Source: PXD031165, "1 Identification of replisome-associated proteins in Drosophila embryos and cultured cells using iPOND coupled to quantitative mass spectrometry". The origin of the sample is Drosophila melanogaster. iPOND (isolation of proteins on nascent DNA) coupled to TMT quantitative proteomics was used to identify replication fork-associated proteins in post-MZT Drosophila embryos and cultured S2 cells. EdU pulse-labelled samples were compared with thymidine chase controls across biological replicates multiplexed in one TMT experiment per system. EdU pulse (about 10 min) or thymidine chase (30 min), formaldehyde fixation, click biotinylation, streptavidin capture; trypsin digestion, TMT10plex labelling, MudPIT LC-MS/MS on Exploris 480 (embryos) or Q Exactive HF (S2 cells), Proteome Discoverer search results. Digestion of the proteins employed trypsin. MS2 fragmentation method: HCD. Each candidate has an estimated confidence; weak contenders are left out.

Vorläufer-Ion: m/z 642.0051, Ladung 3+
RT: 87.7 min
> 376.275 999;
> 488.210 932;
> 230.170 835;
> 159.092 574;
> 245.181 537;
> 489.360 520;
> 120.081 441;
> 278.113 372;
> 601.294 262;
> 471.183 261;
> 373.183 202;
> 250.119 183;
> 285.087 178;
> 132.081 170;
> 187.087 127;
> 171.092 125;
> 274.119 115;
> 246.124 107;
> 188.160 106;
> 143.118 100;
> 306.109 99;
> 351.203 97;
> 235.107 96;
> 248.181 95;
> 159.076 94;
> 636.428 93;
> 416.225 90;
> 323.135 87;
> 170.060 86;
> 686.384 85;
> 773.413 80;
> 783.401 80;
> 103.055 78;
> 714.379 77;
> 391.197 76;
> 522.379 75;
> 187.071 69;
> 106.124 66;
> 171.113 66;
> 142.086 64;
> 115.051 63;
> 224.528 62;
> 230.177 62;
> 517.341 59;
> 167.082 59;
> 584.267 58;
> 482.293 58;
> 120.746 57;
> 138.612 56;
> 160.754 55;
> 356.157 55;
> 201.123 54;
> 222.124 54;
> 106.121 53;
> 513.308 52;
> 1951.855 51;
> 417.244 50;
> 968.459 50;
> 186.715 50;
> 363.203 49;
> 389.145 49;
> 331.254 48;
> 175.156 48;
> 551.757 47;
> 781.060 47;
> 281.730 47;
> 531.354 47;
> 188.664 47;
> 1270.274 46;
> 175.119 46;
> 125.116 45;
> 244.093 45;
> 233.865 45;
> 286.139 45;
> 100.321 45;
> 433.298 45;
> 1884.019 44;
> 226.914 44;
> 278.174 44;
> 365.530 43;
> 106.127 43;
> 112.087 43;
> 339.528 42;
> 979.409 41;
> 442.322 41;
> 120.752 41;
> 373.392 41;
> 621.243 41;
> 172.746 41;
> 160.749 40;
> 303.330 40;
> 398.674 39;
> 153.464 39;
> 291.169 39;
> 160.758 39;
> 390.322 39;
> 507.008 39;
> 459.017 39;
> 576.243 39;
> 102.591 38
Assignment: RTDDIISWDADFLK[TMT6plex] (very strong, 99%)
Monoisotopic mass: 1922.9941 Da | Mass error: -0.3 ppm | Explained intensity: 57% | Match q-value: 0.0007 | From protein: GEO01111p1 (SkpA, O77430) | Location: 80-93 | Species: Drosophila melanogaster | Measured neutral mass: 1922.993 Da | Order taken from the database: R1-D3, S7-D9, A10-D11
Ions assigned: {"376.275": "y1", "489.360": "y2", "245.181": "y2++", "636.428": "y3", "373.183": "b3", "488.210": "b4", "601.294": "b5", "714.379": "b6", "551.757": "b9++", "356.157": "b3-NH3", "471.183": "b4-NH3", "584.267": "b5-NH3", "783.401": "b7-H2O", "686.384": "a6", "159.076": "int DA-CO", "187.071": "int DA", "201.123": "int IS", "246.124": "int SW-CO", "274.119": "int SW", "389.145": "int SWD", "112.087": "immonium R-NH3", "120.081": "immonium F", "159.092": "immonium W", "230.170": "cleaved tag"}